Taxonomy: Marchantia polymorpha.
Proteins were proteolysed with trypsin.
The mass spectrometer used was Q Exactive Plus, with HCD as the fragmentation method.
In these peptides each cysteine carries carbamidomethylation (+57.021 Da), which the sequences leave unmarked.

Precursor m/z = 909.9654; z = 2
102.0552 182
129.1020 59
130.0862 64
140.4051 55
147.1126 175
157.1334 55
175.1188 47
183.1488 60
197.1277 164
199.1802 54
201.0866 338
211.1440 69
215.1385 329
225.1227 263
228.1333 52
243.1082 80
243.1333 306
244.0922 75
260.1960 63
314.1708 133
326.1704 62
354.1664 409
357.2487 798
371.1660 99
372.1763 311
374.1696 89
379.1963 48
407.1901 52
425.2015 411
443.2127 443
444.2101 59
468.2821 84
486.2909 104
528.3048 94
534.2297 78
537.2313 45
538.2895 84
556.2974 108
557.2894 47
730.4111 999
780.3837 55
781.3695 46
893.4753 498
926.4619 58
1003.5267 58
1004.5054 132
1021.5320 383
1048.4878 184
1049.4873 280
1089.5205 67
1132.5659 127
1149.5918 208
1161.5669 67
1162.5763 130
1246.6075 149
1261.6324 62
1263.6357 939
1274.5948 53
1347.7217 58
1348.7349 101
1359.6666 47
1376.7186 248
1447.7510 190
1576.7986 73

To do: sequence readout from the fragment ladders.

The neutral mass of the precursor (m/z 909.9654, 2+) is 1817.916 Da.

y ladder as read from the C-terminus, with water plus a proton (19.018) as the base:
y1 147.1126: +128.0948 = K
y2 260.1960: +113.0834 = L/I
y3 357.2487: +97.0527 = P
y4 486.2909: +129.0422 = E
y6 730.4111: +244.1202 = a gap consistent with F + P, or L/I + M
y7 893.4753: +163.0642 = Y
y8 1021.5320: +128.0567 = Q
y9 1149.5918: +128.0598 = Q
y10 1263.6357: +114.0439 = N
y11 1376.7186: +113.0829 = L/I
y12 1447.7510: +71.0324 = A
y13 1576.7986: +129.0476 = E
From the end of the y ladder to the whole peptide (MH+): 242.12 = a gap consistent with E + L/I, or K + N

The b series goes from the N-terminus, and its starting value is a proton (1.007):
b2 243.1333: +242.1260 = a gap consistent with E + L/I, or K + N
b3 372.1763: +129.0430 = E
b4 443.2127: +71.0364 = A
b5 556.2974: +113.0847 = L/I
b 926.4619: +370.1645 = residues not identified by this step
b 1089.5205: +163.0586 = Y

That gives {242.1260}EALNQQY{244.1202}EPLK; these steps do not settle the rest. L stands for leucine or isoleucine, which have the same mass.

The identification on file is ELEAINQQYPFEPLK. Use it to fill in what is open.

EL weighs 242.127, for the gap of 242.1260.
PF weighs 244.121, for the gap of 244.1202.
Whole peptide: calculated 1817.920 Da, measured 1817.916.

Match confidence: 99%
Annotation: a1 (102.0552) | y1-H2O (129.1020) | y1-NH3 (130.0862) | y1 (147.1126) | internal PL-CO (183.1488) | internal EA (201.0866) | internal PL (211.1440) | a2 (215.1385) | b2-H2O (225.1227) | internal IN (228.1333) | internal NQ (243.1082) | b2 (243.1333) | y2 (260.1960) | internal LEA (314.1708) | b3-H2O (354.1664) | y3 (357.2487) | internal NQQ (371.1660) | b3 (372.1763) | internal PFE (374.1696) | b4-H2O (425.2015) | b4 (443.2127) | y4-H2O (468.2821) | y4 (486.2909) | a5 (528.3048) | internal NQQY (534.2297) | internal YPFE (537.2313) | b5-H2O (538.2895) | b5 (556.2974) | y6 (730.4111) | b7-H2O (780.3837) | b7-NH3 (781.3695) | y7 (893.4753) | b8 (926.4619) | y8-H2O (1003.5267) | y8-NH3 (1004.5054) | y8 (1021.5320) | b9 (1089.5205) | y9-NH3 (1132.5659) | y9 (1149.5918) | y10-NH3 (1246.6075) | y10 (1263.6357) | y11 (1376.7186) | y12 (1447.7510) | y13 (1576.7986)